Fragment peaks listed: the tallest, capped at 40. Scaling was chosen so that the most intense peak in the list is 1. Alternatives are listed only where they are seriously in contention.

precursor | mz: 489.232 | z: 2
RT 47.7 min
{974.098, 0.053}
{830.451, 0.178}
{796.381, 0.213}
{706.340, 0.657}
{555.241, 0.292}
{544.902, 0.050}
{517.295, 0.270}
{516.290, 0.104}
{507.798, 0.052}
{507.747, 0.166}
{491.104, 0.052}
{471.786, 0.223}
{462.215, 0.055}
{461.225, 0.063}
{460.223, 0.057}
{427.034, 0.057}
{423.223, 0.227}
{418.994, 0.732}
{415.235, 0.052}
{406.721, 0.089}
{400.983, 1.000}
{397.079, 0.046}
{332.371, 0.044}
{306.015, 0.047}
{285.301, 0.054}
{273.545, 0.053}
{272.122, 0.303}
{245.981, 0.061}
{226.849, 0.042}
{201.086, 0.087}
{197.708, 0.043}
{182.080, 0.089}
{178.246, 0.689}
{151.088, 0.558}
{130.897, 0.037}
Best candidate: AEAPGEQLY - very strong
Modified residues: none
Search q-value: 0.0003
Protein match: UPF0449 protein C19orf25 (C19orf25, Q9UFG5)
Residues: 55-63
Organism: Homo sapiens
Neutral mass: 976.449 Da
Assignments: 182.080 = y_1; 201.086 = b_2; 272.122 = b_3; 423.223 = y_3; 555.241 = b_6; 706.340 = y_6; 796.381 = b_8

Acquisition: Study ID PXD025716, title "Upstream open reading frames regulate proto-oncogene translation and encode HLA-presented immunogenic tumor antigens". The sample derives from Homo sapiens. No protease digestion was performed before the peptides were measured. Precursor fragmentation: CID.